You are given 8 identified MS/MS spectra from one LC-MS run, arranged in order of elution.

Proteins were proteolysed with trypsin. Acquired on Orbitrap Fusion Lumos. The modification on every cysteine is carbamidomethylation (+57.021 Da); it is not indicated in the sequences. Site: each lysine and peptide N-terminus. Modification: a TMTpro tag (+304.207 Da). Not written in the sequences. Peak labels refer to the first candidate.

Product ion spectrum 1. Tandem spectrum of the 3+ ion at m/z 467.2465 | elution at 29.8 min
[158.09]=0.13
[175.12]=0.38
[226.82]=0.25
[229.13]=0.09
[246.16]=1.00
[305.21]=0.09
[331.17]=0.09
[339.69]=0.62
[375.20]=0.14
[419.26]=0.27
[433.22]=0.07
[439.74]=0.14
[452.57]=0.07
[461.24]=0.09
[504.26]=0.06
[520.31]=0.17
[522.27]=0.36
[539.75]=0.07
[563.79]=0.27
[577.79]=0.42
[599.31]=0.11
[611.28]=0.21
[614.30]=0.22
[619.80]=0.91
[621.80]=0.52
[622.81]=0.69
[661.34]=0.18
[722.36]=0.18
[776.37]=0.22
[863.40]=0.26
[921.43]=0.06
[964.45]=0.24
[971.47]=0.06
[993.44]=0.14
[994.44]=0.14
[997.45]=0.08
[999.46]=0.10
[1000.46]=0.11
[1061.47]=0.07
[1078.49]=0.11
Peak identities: y2 = 246.16, y5 2+ = 339.69, b7 2+ = 577.79, y1 = 175.12, y4 = 522.27, b1 = 419.26, y7-NH3 = 863.40, y8-NH3 = 964.45, y6-NH3 = 776.37, y5-NH3 = 661.34, b4 = 722.36, b2 = 520.31, b5 2+ = 439.74, y3 = 375.20, y1-NH3 = 158.09, precursor-H2O 3+ = 461.24, y5-NH3 2+ = 331.17, intact tag = 305.21, y2-NH3 = 229.13, internal-RFE = 433.22, y4-H2O = 504.26
Matches:
- NTSDRFEAR, 0.99
Formula: C52[13C]7H95N17[15N]2O20
Explained intensity: 55%
Backbone bonds with an ion: 7 of 8
Order taken from the database: S3-D4

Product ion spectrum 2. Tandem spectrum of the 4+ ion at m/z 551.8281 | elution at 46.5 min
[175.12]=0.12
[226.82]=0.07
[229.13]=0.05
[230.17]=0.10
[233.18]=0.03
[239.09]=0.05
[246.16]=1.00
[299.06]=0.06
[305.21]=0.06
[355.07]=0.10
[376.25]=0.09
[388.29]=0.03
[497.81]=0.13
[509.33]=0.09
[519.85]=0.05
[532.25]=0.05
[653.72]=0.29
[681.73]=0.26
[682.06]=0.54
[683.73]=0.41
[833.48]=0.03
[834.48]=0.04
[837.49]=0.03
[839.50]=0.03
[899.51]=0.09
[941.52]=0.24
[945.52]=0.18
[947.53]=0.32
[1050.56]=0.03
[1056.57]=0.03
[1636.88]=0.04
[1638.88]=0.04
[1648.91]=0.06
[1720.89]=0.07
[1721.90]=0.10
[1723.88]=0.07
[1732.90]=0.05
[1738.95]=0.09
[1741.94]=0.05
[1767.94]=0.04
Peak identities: y2 = 246.16, b10 3+ = 653.72, b4 2+ = 497.81, y1 = 175.12, b6 3+ = 509.33, b1 = 376.25, intact tag = 305.21, y5 = 532.25, y2-NH3 = 229.13
Matches:
- AAKDVKFGNDAR, 0.99
Formula: C79[13C]21H165N21[15N]6O27
Explained intensity: 36%
Backbone bonds with an ion: 6 of 11
Order taken from the database: A2-D4, V5-K6, G8-D10

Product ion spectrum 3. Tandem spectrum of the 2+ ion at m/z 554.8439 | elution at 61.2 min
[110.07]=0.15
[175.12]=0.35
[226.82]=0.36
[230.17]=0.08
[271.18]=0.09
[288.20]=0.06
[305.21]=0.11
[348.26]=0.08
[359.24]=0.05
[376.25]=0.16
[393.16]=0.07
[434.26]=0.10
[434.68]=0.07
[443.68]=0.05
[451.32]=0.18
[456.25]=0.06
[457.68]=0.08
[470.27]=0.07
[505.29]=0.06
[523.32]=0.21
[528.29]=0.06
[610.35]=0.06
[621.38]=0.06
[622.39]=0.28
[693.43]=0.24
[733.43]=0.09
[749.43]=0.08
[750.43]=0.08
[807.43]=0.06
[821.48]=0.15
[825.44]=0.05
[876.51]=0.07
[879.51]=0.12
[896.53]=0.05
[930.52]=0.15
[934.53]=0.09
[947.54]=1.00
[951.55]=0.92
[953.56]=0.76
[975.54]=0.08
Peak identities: y1 = 175.12, b3 = 622.39, b4 = 693.43, b2 = 523.32, b1 = 376.25, b5 = 821.48, intact tag = 305.21, y6 = 733.43, y2-NH3 = 271.18, a1 = 348.26, y4-NH3 = 470.27, y2 = 288.20
Matches:
- AFVAQLR, 0.98
Formula: C45[13C]7H86N12[15N]2O12
Explained intensity: 28%
Backbone bonds with an ion: 6 of 6
Order taken from the database: none

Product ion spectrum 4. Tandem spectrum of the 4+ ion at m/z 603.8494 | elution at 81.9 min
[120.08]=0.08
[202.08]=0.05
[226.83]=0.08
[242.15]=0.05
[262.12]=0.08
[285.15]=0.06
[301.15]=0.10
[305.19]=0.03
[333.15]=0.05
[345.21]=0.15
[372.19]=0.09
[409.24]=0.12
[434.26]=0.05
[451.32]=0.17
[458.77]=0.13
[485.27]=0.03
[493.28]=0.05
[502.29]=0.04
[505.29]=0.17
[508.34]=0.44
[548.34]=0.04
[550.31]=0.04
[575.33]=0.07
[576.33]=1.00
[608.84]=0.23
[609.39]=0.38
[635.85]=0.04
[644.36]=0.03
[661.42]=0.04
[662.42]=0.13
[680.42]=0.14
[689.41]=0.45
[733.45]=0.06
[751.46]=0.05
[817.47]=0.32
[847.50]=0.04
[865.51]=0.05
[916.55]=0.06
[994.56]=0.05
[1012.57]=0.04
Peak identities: b3 = 576.33, b4 = 689.41, y2 = 508.34, y3 = 609.39, b5 = 817.47, b2 = 505.29, y1 = 451.32, y4 = 680.42, y4-H2O = 662.42, internal-VSN = 301.15, internal-SNVA = 372.19, F immonium = 120.08, internal-FN = 262.12, y5-H2O = 733.45, b6 = 916.55, internal-NVA = 285.15, b1 = 434.26, internal-FNA = 333.15, internal-SN = 202.08, y5 = 751.46, y6 = 865.51, y7-H2O = 994.56, internal-IQ = 242.15, y7 = 1012.57, y6-H2O = 847.50, a4 = 661.42, a3 = 548.34, y3 2+ = 305.19
Matches:
- EAAIQVSNVAIFNAATGK, 0.99
Formula: C95[13C]14H180N24[15N]4O32
Explained intensity: 81%
Backbone bonds with an ion: 13 of 17
Order taken from the database: S7-I11

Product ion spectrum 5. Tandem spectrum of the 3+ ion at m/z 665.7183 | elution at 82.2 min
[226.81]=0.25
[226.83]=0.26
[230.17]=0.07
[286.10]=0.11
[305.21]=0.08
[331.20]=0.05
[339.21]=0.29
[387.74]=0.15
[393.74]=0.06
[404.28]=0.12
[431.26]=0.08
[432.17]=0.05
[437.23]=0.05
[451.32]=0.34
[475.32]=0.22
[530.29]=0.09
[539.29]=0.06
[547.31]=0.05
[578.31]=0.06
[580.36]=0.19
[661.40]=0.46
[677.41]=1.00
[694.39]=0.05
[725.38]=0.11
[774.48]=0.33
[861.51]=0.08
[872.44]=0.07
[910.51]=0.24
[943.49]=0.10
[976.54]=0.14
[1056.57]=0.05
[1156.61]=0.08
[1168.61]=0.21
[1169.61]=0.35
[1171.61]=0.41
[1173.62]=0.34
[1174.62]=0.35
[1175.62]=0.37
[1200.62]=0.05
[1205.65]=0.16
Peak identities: y3 = 677.41, b3 = 661.40, y1 = 451.32, b4 = 774.48, y3 2+ = 339.21, b2 = 475.32, y2 = 580.36, b9 = 1205.65, b6 = 976.54, b1 = 404.28, b5 = 861.51, intact tag = 305.21
Matches:
- VAWLSDTAGLPEK, 0.99
Formula: C79[13C]14H149N17[15N]4O26
Explained intensity: 45%
Backbone bonds with an ion: 10 of 12
Order taken from the database: T7-G9
Likely also present: DSAFFALVR (2+), giving b3 = 578.31, b4 = 725.38, b5 = 872.44, y8 = 910.51, b6 = 943.49, b7 = 1056.57

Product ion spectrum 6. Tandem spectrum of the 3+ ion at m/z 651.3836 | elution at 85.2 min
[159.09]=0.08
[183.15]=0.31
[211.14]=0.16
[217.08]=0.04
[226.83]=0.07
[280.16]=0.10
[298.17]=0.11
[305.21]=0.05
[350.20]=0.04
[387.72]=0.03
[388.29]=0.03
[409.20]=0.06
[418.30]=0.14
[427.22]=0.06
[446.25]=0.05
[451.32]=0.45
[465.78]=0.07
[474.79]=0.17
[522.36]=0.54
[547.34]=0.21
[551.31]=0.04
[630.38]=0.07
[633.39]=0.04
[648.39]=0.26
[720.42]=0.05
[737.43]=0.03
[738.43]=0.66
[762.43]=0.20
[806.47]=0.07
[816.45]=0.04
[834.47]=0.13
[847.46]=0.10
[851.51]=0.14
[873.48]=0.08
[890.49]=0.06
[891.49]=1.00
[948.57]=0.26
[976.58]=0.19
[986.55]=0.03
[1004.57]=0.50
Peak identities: b5 = 891.49, y4 = 738.43, y2 = 522.36, b6 = 1004.57, y1 = 451.32, internal-LP-CO = 183.15, y6 = 948.57, b3 = 648.39, b2 = 547.34, a6 = 976.58, y6 2+ = 474.79, internal-LP = 211.14, y5 = 851.51, b1 = 418.30, b4 = 834.47, internal-PLS = 298.17, internal-PLS-H2O = 280.16, W immonium = 159.09, b5-H2O = 873.48, y6-H2O 2+ = 465.78, a4 = 806.47, b3-H2O = 630.38, internal-PLSE = 427.22, intact tag = 305.21, y4-H2O = 720.42, b4-H2O = 816.45, y3-H2O = 633.39, internal-SE = 217.08, b6-H2O = 986.55
Matches:
- LETWGLPLSEAK, 0.99
Formula: C78[13C]14H148N16[15N]4O25
Explained intensity: 89%
Backbone bonds with an ion: 10 of 11
Order taken from the database: S9-E10

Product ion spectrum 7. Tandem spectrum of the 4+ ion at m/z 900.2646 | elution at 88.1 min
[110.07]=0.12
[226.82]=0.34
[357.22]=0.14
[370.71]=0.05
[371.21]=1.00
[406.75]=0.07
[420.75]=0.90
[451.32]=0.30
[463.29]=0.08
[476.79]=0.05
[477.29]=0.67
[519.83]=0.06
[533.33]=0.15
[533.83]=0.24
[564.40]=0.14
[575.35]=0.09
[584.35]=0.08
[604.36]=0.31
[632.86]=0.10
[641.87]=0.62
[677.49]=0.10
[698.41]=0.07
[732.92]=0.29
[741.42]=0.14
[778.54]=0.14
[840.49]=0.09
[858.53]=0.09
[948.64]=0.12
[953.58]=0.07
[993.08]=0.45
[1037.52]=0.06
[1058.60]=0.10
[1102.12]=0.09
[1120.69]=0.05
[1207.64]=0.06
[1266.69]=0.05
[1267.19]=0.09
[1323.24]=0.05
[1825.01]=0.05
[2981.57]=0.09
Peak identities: b4 2+ = 371.21, b5 2+ = 420.75, b6 2+ = 477.29, b9 2+ = 641.87, y13 2+ = 993.08, b3 = 604.36, y1 = 451.32, b11-H2O 2+ = 732.92, b7 2+ = 533.83, b2 = 533.33, y2 = 564.40, y4 = 778.54, b4 = 741.42, H immonium = 110.07, y6 = 948.64, y3 = 677.49, y14 2+ = 1058.60, b9-H2O 2+ = 632.86, b5 = 840.49, y15 2+ = 1102.12, b8-H2O 2+ = 575.35, y10 2+ = 858.53, y18 2+ 13C = 1267.19, b8 2+ = 584.35, b10 2+ = 698.41, b6 = 953.58, y19 2+ = 1323.24, y8 = 1120.69, y18 2+ = 1266.69
Matches:
- LDAHVLITDLSMPGDKYGDGITLIK, 0.99
Formula: C144[13C]21H272N32[15N]6O47S
Explained intensity: 86%
Backbone bonds with an ion: 18 of 24
Order taken from the database: L1-D2, P13-D15, K16-Y17, G18-D19, G20-I21

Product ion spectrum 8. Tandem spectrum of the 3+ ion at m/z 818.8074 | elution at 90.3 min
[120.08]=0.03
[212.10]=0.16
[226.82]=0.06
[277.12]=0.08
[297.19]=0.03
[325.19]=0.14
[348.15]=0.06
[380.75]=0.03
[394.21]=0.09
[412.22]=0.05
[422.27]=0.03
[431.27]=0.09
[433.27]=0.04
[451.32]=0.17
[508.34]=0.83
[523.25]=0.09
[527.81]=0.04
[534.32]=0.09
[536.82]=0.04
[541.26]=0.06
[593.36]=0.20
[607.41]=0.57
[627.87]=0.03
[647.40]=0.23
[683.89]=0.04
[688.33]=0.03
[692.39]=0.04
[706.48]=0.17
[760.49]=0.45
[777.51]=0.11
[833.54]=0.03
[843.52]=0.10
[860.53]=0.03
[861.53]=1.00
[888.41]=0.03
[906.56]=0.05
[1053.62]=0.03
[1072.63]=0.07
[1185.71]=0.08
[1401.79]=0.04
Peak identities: b6 = 861.53, y2 = 508.34, y3 = 607.41, b5 = 760.49, b4 = 647.40, y1 = 451.32, y4 = 706.48, internal-PN = 212.10, internal-PNL = 325.19, y5 = 777.51, b6-H2O = 843.52, b3 = 534.32, internal-EF = 277.12, b9 = 1185.71, b8 = 1072.63, internal-FEA = 348.15, internal-PNLSE = 541.26, y6 = 906.56, internal-PNLS = 412.22, b2 = 433.27, b11 = 1401.79, internal-PNLSEF = 688.33, F immonium = 120.08, a6 = 833.54, y7 = 1053.62, y5-NH3 2+ = 380.75
Matches:
- GATLLTPNLSEFEAVVGK, 0.99
Formula: C99[13C]14H186N22[15N]4O33
Explained intensity: 85%
Backbone bonds with an ion: 14 of 17
Order taken from the database: G1-A2, P7-N8, S10-E11